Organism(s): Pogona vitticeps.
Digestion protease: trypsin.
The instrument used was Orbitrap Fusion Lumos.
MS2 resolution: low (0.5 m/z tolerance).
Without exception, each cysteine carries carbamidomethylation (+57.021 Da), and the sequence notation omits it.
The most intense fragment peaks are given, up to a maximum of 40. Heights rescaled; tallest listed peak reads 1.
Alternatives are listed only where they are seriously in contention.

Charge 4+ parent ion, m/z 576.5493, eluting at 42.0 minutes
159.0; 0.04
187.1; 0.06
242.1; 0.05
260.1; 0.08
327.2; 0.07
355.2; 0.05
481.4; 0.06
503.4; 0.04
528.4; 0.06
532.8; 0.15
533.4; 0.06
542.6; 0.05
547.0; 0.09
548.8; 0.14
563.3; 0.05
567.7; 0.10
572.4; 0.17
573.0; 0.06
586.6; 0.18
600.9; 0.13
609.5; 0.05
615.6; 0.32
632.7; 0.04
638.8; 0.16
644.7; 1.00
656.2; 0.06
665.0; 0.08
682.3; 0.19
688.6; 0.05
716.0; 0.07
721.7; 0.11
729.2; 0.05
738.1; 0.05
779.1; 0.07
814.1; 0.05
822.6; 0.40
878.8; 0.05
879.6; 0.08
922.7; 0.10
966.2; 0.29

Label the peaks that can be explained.
m/z 503.4: y5
m/z 600.9: y11(2+)
m/z 665.0: y12(2+)
m/z 721.7: y13(2+)
m/z 481.4: y13(3+)
m/z 779.1: y14(2+)
m/z 822.6: y15(2+)
m/z 548.8: y15(3+)
m/z 586.6: y16(3+)
m/z 922.7: y17(2+)
m/z 615.6: y17(3+)
m/z 966.2: y18(2+)
m/z 682.3: y19(3+)
m/z 159.0: b2
m/z 260.1: b3
m/z 547.0: b6
m/z 327.2: y3-18
m/z 242.1: b3-18
m/z 355.2: b4-18
m/z 644.7: y18(3+) or b13(2+)

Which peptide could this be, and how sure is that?
TGTISSISDLQGKKSCHTGLGR (99%)